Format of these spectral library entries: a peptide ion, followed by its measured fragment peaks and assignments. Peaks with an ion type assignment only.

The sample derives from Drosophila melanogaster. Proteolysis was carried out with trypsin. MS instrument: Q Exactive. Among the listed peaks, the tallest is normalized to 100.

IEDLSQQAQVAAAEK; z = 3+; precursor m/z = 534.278
129.103	27	y1-H2O
130.086	16	y1-NH3
147.113	32	y1
183.113	11	internal-LS-H2O
200.103	24	internal-QA
201.124	25	internal-LS
215.140	41	a2
216.099	22	internal-SQ
229.118	13	internal-DL
243.134	36	b2
245.077	10	internal-ED
258.146	23	y2-H2O
276.156	22	y2
299.171	10	internal-AQV
343.162	10	internal-AAAE
347.192	36	y3
349.695	16	y7-H2O^2+
358.161	74	b3
418.230	45	y4
449.243	11	y9-H2O^2+
471.245	33	b4
489.268	100	y5
513.271	11	y10-H2O^2+
540.268	25	b5-H2O
558.278	17	b5
588.336	91	y6
686.339	17	b6
698.385	12	y7-H2O
699.368	45	y7-NH3
716.394	64	y7
787.432	60	y8
814.399	14	b7
898.460	12	y9-NH3
915.495	16	y9
Reliability: 99%

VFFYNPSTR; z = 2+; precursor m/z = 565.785
120.081	100	imm. F
136.075	10	imm. Y
175.119	9	y1
219.149	83	a2
247.144	49	b2
267.148	11	internal-FF-CO
278.113	3	internal-YN
283.143	15	internal-FY-CO
295.143	6	internal-FF
311.138	6	internal-FY
394.212	6	b3
443.224	7	y4-NH3
460.250	42	y4
574.293	34	y5
737.357	56	y6
867.403	2	y7-NH3
884.424	92	y7
1031.492	15	y8
Reliability: 99%

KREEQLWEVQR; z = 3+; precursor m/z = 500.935
159.091	66	imm. W
175.119	25	y1
286.149	10	y2-NH3
303.178	9	y2
316.128	7	internal-WE
327.664	20	b5-NH3^2+
350.674	14	y5-NH3^2+
383.713	5	b6-H2O^2+
384.207	8	b6-NH3^2+
392.719	9	b6^2+
402.245	41	y3
495.261	7	p-NH3^3+
513.275	14	y4-H2O
525.278	7	b4-H2O
531.289	100	y4
543.293	11	b4
550.280	6	b8^2+
654.322	10	b5-NH3
671.346	28	b5
717.367	88	y5
756.434	18	a6
767.403	9	b6-NH3
784.433	27	b6
830.451	15	y6
Reliability: 99%

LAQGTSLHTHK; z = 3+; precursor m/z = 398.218
84.045	22	imm. Q-NH3
84.081	100	imm. K-NH3
86.097	99	imm. L/I
101.071	16	imm. Q
101.107	6	imm. K
110.071	28	imm. H
129.102	94	y1-H2O
130.086	28	y1-NH3
147.113	39	y1
157.133	30	a2
185.128	9	b2
284.172	10	y2
385.219	8	y3
495.756	6	y9-H2O^2+
496.254	15	y9-NH3^2+
522.278	7	y4
540.277	6	y10^2+
722.396	9	y6
880.457	16	y8
Reliability: 99%